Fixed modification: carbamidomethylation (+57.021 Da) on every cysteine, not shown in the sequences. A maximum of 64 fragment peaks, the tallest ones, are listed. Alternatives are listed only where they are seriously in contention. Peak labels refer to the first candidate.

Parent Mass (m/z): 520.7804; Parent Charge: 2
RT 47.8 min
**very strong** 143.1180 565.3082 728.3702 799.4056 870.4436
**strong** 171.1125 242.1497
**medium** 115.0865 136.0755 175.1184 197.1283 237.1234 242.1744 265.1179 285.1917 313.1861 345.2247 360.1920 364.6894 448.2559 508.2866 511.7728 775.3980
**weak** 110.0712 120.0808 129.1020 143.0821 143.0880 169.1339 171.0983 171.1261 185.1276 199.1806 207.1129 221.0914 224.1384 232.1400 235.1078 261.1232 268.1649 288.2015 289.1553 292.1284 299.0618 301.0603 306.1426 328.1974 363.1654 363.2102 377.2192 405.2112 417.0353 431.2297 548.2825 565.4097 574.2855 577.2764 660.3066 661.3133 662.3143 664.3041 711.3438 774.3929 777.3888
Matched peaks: [(115.0865, "internal AA-CO"), (136.0755, "imm(Y)"), (143.0821, "internal AA"), (143.1180, "a2"), (171.1125, "b2"), (175.1184, "y1"), (185.1276, "internal LA"), (207.1129, "internal AY-CO"), (221.0914, "internal YG"), (224.1384, "b3-H2O"), (235.1078, "internal AY"), (242.1497, "b3"), (285.1917, "a4"), (288.2015, "y2"), (292.1284, "internal AYG"), (306.1426, "internal AAY"), (313.1861, "b4"), (328.1974, "y3-NH3"), (345.2247, "y3"), (363.1654, "internal AAYG"), (364.6894, "y6²⁺"), (508.2866, "y4"), (511.7728, "prec-H2O²⁺"), (548.2825, "y5-NH3"), (565.3082, "y5"), (711.3438, "y6-NH3"), (728.3702, "y6"), (799.4056, "y7"), (870.4436, "y8")]
Assignment: GLAAYGYGIR
ID confidence: 0.99
Formula: C48H73N13O13 | Monoisotopic mass: 1039.5451 Da | Mass error: +1.1 ppm | Intensity explained: 82% | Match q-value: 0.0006 | Order not fixed by the main ion series: G1-L2

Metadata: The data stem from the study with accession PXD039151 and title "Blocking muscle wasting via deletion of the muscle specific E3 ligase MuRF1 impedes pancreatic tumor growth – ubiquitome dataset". In terms of species, the sample is from Mus musculus. Sample conditions: material: tibialis anterior muscle (pooled); extract: diGly (K-ε-GG) ubiquitin remnant peptide enrichment. Cleaved with trypsin. Spectra were recorded on Orbitrap Fusion Lumos using HCD fragmentation.